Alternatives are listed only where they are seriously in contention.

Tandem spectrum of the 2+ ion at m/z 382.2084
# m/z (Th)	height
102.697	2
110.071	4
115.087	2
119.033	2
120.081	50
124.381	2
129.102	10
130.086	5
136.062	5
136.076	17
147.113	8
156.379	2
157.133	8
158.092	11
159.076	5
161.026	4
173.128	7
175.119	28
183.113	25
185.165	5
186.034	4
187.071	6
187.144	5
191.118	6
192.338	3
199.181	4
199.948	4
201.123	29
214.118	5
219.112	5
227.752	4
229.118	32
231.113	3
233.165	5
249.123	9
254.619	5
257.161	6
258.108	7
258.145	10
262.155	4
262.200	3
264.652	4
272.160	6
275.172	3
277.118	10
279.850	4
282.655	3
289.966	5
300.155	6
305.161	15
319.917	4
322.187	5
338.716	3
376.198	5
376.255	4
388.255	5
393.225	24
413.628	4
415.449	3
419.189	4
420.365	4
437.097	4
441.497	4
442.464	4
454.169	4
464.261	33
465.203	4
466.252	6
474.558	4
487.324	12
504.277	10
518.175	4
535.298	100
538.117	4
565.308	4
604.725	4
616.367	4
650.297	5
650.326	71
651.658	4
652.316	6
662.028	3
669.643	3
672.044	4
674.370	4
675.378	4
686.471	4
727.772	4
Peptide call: LDAAAFR
Estimated confidence: secure
Formula: C34H54N10O10
Precursor error: -0.2 ppm
Intensity explained: 57%
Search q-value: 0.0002
Measured neutral mass: 762.402 Da
Order taken from the database: none
Peak identities: y5 at 535.298, y6 at 650.326, imm F at 120.081, y4 at 464.261, b2 at 229.118, a2 at 201.123, y1 at 175.119, y3 at 393.225, y2-NH3 at 305.161, y1-NH3 at 158.092, int DAA at 258.108, int DA at 187.071, int AF-CO at 191.118, b3 at 300.155, a3 at 272.160, y3-NH3 at 376.198, int AF at 219.112, int DA-CO at 159.076, int AAA at 214.118, y2 at 322.187

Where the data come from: This one is from Chlamydomonas reinhardtii. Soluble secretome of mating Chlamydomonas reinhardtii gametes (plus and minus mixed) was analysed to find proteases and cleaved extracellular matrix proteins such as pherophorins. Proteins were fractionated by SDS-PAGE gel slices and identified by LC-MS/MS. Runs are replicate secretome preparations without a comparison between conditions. The digestion used trypsin. Acquired on Orbitrap Fusion.